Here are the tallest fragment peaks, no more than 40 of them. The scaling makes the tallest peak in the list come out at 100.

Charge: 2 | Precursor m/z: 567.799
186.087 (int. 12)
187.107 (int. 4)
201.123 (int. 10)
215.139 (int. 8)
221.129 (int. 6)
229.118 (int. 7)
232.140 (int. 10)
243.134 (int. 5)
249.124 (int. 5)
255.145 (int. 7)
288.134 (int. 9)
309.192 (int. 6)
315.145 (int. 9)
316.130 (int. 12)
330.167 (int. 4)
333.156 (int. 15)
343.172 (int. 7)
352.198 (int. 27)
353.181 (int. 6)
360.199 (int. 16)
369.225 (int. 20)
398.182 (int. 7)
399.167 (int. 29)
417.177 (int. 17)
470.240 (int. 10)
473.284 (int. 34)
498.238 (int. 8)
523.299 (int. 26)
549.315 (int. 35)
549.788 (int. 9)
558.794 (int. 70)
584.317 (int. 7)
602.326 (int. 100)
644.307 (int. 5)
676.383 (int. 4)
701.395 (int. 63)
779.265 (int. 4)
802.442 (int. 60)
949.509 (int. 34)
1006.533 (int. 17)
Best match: QGFTVELQGR (prob. 0.99)
Modified residues: none
Chemical formula: C49H79N15O16
Explained intensity: 71%
Organism: Chlorobaculum tepidum
Observed mass: 1133.583 Da
Order taken from the database: G9-R10
Annotation:
602.326 y5
558.794 precursor-18^2
701.395 y6
802.442 y7
949.509 y8
473.284 y4
1006.533 y9
417.177 b4-17
360.199 y3
333.156 b3
186.087 b2
316.130 b3-17
232.140 y2
201.123 internal-TV
315.145 b3-18
215.139 internal-EL-28
584.317 y5-18
343.172 y3-17
229.118 internal-VE
221.129 internal-FT-28
249.124 internal-FT
243.134 internal-EL
644.307 b6-18
330.167 internal-TVE

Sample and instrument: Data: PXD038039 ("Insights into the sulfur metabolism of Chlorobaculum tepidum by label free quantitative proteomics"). The sample was obtained from Chlorobaculum tepidum TLS. Experimental condition: material: extracellular sulfur globules; time: 40 hours post incubation. Proteins were subjected to digestion with trypsin. Fragmentation method: HCD.